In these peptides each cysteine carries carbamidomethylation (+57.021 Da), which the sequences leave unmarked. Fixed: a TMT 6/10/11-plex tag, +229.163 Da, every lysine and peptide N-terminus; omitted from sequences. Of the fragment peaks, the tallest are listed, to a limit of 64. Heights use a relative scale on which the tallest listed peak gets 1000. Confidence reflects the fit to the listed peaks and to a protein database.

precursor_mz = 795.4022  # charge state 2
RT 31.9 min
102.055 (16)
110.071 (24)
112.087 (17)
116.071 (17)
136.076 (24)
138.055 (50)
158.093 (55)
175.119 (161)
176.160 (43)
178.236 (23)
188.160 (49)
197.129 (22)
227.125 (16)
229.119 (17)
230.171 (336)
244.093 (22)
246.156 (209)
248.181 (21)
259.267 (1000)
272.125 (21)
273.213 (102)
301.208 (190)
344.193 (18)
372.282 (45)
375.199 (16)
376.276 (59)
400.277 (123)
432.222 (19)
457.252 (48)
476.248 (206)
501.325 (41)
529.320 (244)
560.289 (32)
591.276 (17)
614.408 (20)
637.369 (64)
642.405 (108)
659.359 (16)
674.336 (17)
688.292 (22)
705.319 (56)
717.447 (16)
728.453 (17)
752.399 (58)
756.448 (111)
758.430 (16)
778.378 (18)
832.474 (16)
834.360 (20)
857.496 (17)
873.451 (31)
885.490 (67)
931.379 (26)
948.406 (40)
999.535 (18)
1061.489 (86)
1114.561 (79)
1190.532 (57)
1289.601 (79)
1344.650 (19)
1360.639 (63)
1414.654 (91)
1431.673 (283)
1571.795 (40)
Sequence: AVELNENDTEAR
Estimated confidence: 99%
Could also be: n/a
PTMs: only the fixed ones
Molecular formula: C62[13C]4H109N18[15N]O26
Calculated monoisotopic mass: 1588.7896 Da
Cleavages seen: 11 of 11
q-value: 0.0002
Precursor neutral mass: 1588.790 Da
Explained peaks:
- 175.12: y1
- 246.16: y2
- 375.20: y3
- 476.25: y4
- 591.28: y5
- 705.32: y6
- 834.36: y7
- 948.41: y8
- 1061.49: y9
- 1190.53: y10
- 1289.60: y11
- 301.21: b1
- 400.28: b2
- 529.32: b3
- 642.41: b4
- 756.45: b5
- 885.49: b6
- 999.54: b7
- 1114.56: b8
- 1344.65: b10
- 158.09: y1-NH3
- 688.29: y6-NH3
- 931.38: y8-NH3
- 273.21: a1
- 372.28: a2
- 501.33: a3
- 614.41: a4
- 728.45: a5
- 857.50: a6
- 229.12: internal VE
- 244.09: internal NE
- 102.06: imm. E
- 112.09: imm. R-NH3
- 230.17: tag ion

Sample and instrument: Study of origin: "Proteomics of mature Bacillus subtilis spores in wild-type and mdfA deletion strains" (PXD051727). Biological source: Bacillus subtilis PY79. Experimental condition: strain: PY79; material: mature spores; extract: high pH reversed-phase peptide fraction; fraction: 1. For digestion, trypsin was used. Instrument used: Orbitrap Fusion.